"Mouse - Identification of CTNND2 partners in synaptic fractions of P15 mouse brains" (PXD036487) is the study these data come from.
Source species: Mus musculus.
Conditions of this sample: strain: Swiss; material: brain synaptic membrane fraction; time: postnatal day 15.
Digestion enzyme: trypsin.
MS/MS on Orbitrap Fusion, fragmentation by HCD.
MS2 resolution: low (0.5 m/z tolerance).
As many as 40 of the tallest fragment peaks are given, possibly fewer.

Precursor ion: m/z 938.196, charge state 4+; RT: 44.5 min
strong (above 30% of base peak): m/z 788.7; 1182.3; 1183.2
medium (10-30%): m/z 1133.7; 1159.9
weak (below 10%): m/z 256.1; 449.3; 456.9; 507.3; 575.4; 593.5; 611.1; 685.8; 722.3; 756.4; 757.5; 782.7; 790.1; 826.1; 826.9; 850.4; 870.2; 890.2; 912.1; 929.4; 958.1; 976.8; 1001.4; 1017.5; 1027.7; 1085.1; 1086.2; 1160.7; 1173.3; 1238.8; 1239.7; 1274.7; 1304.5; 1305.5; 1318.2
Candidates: {"ATTPASTANSDVSAIPPDTPSKEDNEGFVKGTDTSNK": 0.90}
Modifications: none; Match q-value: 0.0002; Precursor neutral mass: 3748.755 Da
What each peak is: b3-H2O at 256.1, y4 at 449.3, y7 at 722.3, y22 3+ at 788.7, y8 at 850.4, y26 3+ at 912.1, b11 at 1017.5, y19 2+ at 1027.7, y20 2+ at 1085.1, y21 2+ at 1133.7, y34 3+ at 1159.9, y22-H2O 2+ at 1173.3, y22 2+ at 1182.3, y23 2+ at 1238.8, b14 at 1274.7